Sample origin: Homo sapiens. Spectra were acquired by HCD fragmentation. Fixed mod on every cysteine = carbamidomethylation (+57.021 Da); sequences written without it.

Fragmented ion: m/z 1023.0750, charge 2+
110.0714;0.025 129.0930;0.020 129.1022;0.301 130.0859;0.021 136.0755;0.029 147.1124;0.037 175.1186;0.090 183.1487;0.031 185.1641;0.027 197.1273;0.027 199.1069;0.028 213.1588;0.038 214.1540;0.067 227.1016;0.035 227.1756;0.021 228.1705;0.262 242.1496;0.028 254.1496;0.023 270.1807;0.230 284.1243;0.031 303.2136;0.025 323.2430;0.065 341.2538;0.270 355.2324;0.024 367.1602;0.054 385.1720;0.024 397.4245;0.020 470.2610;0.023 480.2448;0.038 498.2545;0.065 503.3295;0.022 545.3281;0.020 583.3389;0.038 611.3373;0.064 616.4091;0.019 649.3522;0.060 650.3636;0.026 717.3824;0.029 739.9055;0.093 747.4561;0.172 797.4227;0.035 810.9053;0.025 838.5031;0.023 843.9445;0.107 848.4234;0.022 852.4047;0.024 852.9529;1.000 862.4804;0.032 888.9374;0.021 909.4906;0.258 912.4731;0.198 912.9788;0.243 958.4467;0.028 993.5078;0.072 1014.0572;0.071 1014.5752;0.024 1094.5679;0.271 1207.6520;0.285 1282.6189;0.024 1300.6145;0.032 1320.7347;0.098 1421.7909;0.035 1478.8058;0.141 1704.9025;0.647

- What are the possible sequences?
  VKIPEGTILTMDMLTVKVG (near certain)

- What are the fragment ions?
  {"227.1756": "internal-IL", "228.1705": "b2", "284.1243": "internal-PEG", "323.2430": "b3-H2O", "341.2538": "b3", "385.1720": "internal-PEGT", "503.3295": "y5", "583.3389": "b11-H2O++", "616.4091": "y6", "739.9055": "y14++", "747.4561": "y7", "838.5031": "b8", "843.9445": "y16-H2O++", "852.9529": "y16++", "862.4804": "y8", "909.4906": "y17++", "993.5078": "y9", "1014.0572": "precursor-H2O++", "1014.5752": "precursor-NH3++", "1094.5679": "y10", "1207.6520": "y11", "1320.7347": "y12", "1421.7909": "y13", "1478.8058": "y14", "1704.9025": "y16"}

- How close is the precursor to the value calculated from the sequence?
  Theory gives m/z 1023.0729; the error is then +2.1 ppm.